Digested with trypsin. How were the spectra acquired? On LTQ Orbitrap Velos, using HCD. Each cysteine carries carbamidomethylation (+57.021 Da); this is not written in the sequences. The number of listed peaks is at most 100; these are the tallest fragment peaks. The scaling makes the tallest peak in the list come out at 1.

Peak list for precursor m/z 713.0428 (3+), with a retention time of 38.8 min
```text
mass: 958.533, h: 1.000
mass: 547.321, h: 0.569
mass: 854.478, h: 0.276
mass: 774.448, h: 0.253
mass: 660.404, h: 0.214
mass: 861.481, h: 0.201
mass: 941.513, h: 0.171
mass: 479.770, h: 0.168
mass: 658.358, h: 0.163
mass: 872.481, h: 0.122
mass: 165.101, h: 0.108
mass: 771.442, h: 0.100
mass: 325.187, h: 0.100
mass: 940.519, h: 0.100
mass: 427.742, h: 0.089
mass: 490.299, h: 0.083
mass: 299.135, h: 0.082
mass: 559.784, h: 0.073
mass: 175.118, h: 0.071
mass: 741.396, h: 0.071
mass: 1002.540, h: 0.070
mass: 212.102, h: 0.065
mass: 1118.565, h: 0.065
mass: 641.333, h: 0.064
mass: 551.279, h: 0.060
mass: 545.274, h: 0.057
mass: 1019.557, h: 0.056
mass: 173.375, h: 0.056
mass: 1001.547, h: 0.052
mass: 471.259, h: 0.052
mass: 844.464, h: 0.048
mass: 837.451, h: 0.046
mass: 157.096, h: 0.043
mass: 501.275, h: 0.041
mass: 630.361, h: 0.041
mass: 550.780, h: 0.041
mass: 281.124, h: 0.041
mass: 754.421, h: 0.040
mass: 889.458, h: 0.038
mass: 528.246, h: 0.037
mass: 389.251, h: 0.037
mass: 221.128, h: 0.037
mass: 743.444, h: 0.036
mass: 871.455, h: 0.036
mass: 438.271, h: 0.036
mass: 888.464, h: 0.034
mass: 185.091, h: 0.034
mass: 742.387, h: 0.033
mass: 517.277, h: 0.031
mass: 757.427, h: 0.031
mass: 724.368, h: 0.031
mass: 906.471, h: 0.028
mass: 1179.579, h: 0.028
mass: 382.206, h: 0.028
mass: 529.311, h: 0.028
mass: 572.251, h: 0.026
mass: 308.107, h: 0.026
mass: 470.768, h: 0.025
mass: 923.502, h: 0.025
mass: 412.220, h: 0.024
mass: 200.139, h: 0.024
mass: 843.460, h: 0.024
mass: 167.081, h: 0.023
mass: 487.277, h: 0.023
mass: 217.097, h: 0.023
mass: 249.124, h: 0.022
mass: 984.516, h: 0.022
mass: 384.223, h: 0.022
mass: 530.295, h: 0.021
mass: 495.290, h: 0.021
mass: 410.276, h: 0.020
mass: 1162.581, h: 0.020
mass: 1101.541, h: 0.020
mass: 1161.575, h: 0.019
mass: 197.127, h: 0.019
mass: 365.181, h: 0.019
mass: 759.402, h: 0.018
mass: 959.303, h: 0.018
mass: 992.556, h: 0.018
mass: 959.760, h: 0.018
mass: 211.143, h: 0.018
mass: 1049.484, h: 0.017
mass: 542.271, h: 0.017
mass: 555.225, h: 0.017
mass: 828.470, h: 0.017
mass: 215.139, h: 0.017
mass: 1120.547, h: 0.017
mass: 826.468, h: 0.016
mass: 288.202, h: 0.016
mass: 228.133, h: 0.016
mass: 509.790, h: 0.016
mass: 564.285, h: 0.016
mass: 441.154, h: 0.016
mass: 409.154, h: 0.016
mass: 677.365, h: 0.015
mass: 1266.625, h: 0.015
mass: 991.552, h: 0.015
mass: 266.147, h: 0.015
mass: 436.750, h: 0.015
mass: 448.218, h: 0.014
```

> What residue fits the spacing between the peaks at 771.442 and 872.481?
The two peaks differ by 101.039; this matches threonine (T), residue mass 101.048.

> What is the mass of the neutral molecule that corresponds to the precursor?
Computed: 2136.107 Da. Method: (m/z − 1.00728) × 3.

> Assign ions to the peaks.
y1 175.12
y2 288.20
y3 389.25
y4 490.30
y5 547.32
y6 660.40
y7 774.45
y8 861.48
y9 958.53
y9²⁺ 479.77
y10 1118.57
y10²⁺ 559.78
b2 211.14
b3 325.19
b4 438.27
b5 495.29
b6 658.36
b7 771.44
b8 872.48
b9 1019.56
b10 1179.58
y5-H2O 529.31
y5-NH3 530.30
y7-NH3 757.43
y8-H2O 843.46
y9-H2O 940.52
y9-NH3 941.51
y9-H2O²⁺ 470.77
y9-NH3²⁺ 471.26
y10-NH3 1101.54
y10-H2O²⁺ 550.78
y10-NH3²⁺ 551.28
b6-NH3 641.33
b7-NH3 754.42
b8-H2O 854.48
b9-H2O 1001.55
b9-NH3 1002.54
b10-H2O 1161.58
a4 410.28
a6 630.36
a7 743.44
internal PS-CO 157.10
internal PS-H2O 167.08
internal PS 185.09
internal LT-H2O 197.13
internal NL-CO 200.14
internal PN 212.10
internal LT 215.14
internal TF-CO 221.13
internal NL 228.13
internal TF 249.12
internal PSN-H2O 281.12
internal PSN 299.14
internal FC 308.11
internal PNLG 382.21
internal TFC 409.15
internal PSNL 412.22
internal NLGY 448.22
internal PNLGY 545.27
b10-H2O+i 1162.58

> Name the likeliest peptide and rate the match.
LPNLGYLTFCPSNLGTTLR (99%)

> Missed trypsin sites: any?
No site was missed.